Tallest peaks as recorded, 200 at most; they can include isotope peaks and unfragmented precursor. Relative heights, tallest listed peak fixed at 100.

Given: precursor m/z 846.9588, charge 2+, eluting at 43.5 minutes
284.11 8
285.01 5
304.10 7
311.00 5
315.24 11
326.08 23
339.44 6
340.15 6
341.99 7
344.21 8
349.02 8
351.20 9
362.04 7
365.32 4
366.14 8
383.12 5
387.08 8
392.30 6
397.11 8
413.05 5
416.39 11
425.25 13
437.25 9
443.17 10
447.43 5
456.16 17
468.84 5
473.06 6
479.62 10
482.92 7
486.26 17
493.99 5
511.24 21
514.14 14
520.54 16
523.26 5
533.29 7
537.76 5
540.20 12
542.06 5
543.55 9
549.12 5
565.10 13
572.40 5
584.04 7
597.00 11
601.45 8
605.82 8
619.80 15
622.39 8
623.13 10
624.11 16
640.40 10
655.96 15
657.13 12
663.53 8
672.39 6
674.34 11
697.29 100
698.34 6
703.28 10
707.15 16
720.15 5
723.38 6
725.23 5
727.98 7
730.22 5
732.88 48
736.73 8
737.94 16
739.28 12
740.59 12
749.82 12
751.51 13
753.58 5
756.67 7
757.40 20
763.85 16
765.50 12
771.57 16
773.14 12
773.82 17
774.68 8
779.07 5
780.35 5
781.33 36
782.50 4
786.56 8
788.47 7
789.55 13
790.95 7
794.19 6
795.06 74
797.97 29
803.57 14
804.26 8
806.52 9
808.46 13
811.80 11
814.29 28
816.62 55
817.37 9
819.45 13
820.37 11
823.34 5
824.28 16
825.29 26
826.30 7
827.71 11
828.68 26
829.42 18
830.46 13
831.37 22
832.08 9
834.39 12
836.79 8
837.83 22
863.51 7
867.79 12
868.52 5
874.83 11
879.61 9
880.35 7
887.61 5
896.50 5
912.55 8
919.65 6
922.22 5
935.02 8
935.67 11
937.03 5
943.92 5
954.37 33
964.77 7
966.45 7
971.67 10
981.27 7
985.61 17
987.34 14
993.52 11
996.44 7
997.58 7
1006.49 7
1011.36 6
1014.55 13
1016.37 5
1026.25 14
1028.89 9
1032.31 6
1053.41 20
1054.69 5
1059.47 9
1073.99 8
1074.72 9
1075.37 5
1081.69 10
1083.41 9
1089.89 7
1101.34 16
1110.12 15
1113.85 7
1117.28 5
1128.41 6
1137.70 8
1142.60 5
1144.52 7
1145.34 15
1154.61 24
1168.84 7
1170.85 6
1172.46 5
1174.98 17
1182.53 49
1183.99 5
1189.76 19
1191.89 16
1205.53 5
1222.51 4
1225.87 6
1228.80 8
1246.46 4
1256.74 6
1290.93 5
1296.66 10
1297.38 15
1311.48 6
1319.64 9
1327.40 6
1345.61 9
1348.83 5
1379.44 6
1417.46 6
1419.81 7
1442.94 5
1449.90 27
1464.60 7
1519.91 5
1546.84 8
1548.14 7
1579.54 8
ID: VEAPAAASEGAVEPVAPK
Confidence: 0.99
Elemental formula: C74H121N19O26
Monoisotopic mass: 1691.8730 Da
Error: +17.7 ppm
Intensity explained: 17%
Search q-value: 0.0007
Fragment matches: y3 315.24; y5 511.24; y6 640.40; y7 739.28; y10 996.44; y11 1083.41; y12 1154.61; y14 1296.66; y16(2+) 732.88; b4 397.11; b8 697.29; b11 954.37; b12 1053.41; b13 1182.53; b17 1546.84; parent-18(2+) 837.83; b8 13C 698.34

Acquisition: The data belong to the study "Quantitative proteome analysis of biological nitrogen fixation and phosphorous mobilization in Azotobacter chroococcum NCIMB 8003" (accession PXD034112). Experimental condition: organism: Azotobacter chroococcum; strain: NCIMB 8003; material: cells. Digested with trypsin. Instrument and fragmentation method: Orbitrap Fusion, CID. Low-resolution MS/MS; allow 0.5 m/z on fragment masses.